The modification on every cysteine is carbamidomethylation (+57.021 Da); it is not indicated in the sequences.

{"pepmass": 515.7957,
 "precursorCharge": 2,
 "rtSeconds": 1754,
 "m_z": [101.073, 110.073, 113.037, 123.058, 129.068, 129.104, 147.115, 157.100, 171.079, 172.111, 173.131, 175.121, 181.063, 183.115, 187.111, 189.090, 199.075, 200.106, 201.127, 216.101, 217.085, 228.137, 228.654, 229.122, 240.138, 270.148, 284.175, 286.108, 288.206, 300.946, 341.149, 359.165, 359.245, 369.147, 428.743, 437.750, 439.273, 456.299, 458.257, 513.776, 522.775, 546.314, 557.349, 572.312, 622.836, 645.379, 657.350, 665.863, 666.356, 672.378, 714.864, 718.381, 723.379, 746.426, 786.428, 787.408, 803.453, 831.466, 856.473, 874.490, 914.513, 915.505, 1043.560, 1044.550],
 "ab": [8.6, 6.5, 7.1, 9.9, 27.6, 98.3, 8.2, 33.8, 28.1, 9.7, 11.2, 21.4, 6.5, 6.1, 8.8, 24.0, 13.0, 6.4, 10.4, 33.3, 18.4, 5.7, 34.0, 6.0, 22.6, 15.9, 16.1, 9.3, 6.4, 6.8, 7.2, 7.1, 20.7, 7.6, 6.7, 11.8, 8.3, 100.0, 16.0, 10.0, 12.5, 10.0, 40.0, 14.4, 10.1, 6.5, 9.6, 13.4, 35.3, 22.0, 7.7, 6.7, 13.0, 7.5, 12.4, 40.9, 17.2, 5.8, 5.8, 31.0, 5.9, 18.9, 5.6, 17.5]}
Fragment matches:
147.12,y_1
284.18,y_2
546.31,y_4
645.38,y_5
746.43,y_6
803.45,y_7
874.49,y_8
437.75,y_8^2
157.10,b_2
228.14,b_3
786.43,y_7-17
856.47,y_8-18
428.74,y_8-18^2
129.10,a_2
110.07,imm(H)
Leading candidate: GVAGTVYVHK - 0.99
Monoisotopic mass: 1029.5607 Da | Explained intensity: 26% | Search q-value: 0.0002 | Measured neutral mass: 1029.577 Da | Order not shown by the fragments: G1-V2, Y7-V8

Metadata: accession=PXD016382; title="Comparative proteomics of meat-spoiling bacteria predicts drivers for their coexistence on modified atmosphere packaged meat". Experimental condition: material: bacterial cells; medium: meat simulation medium; time: exponential growth phase. The protease here was trypsin. Spectra were acquired by HCD fragmentation; the instrument was Q Exactive HF-X.